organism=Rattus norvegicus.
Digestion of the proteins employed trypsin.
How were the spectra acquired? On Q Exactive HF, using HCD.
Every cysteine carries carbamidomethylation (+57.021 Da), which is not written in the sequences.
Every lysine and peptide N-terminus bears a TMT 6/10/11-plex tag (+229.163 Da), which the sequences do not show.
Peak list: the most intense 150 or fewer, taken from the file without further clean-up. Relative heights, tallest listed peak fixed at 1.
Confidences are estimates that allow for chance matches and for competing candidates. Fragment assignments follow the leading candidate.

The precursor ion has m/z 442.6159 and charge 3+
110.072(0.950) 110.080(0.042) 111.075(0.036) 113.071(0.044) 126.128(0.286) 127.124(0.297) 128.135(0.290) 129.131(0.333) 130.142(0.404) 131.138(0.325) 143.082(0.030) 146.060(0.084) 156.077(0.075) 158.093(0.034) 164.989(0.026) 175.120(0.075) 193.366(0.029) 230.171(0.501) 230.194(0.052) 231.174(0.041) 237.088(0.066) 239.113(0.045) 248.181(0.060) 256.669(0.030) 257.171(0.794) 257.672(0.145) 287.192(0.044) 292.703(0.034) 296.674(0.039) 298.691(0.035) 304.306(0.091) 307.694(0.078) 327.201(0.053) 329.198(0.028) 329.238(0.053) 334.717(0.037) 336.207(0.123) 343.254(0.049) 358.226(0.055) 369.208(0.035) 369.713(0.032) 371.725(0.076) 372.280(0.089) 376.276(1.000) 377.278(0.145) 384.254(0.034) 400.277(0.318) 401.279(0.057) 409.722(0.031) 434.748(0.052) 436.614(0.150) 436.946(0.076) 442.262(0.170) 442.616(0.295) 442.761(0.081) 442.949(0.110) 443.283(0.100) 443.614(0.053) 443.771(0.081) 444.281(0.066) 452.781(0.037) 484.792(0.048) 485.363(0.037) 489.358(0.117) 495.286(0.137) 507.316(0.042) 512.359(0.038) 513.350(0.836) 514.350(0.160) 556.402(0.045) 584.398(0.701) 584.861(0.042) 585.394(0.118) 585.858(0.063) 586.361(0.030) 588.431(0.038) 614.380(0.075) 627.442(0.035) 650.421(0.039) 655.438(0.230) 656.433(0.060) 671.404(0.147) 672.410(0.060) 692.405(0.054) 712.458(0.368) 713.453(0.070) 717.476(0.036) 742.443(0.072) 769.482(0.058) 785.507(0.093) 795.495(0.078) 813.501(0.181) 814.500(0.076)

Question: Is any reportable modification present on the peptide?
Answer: No.

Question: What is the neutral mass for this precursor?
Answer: From (m/z − 1.00728) × 3 we get 1324.826 Da.

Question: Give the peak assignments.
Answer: [(110.07, "imm. H"), (111.08, "imm. H iso1"), (126.13, "tag reporter"), (127.12, "tag reporter"), (128.14, "tag reporter"), (129.13, "tag reporter"), (130.14, "tag reporter"), (131.14, "tag reporter"), (143.08, "int(AA)"), (230.17, "intact tag"), (231.17, "intact tag iso1"), (239.11, "int(TH)"), (257.17, "y2^2"), (257.67, "y2^2 iso1"), (287.19, "b1"), (298.69, "y3-H2O^2"), (307.69, "y3^2"), (327.20, "y4-H2O^2"), (336.21, "y4^2"), (371.73, "y5^2"), (372.28, "a2"), (376.28, "y1"), (377.28, "y1 iso1"), (400.28, "b2"), (401.28, "b2 iso1"), (436.61, "parent-H2O^3"), (436.95, "parent-H2O^3 iso1"), (442.62, "parent^3"), (442.95, "parent^3 iso1"), (443.28, "parent^3 iso2"), (443.61, "parent^3 iso3"), (485.36, "a3"), (556.40, "a4"), (584.40, "b4"), (614.38, "y3"), (627.44, "a5"), (655.44, "b5"), (671.40, "y4"), (672.41, "y4 iso1"), (712.46, "b6"), (742.44, "y5"), (785.51, "a7"), (795.50, "b7-H2O"), (813.50, "b7"), (814.50, "b7 iso1")]

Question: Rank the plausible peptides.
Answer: GLLAAGTHK (very strong)

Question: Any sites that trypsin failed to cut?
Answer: None were missed.